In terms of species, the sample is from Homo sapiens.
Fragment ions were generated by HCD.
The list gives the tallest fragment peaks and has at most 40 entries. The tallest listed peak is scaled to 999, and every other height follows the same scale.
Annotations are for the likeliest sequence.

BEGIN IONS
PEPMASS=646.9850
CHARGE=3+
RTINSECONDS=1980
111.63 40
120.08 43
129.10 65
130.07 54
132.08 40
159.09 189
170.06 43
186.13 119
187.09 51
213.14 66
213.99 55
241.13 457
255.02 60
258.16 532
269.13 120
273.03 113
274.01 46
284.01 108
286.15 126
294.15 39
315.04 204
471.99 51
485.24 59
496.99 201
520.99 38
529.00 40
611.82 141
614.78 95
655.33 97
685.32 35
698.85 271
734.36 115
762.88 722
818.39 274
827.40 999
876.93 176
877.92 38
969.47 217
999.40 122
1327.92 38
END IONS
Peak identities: y11 at 969.47, y11 2+ at 485.24, y13 2+ at 611.82, y14 2+ at 655.33, y15 2+ at 698.85, y16 2+ at 734.36, y17 2+ at 762.88, y18 2+ at 827.40, y19 2+ at 876.93, b2 at 286.15, y18-H2O 2+ at 818.39, a2 at 258.16, Imm-W at 159.09
Assignment: WVEGASSPRPPSSGAGPGSR
ID confidence: probable, 90%
Calculated mass: 1937.9344 Da | Mass error: -0.6 ppm | Matched intensity: 62% | Protein match: Zinc finger protein 219 (ZNF219, Q9P2Y4) | Protein positions: 587-606 | Order not fixed by the main ion series: P8-R9, P10-R20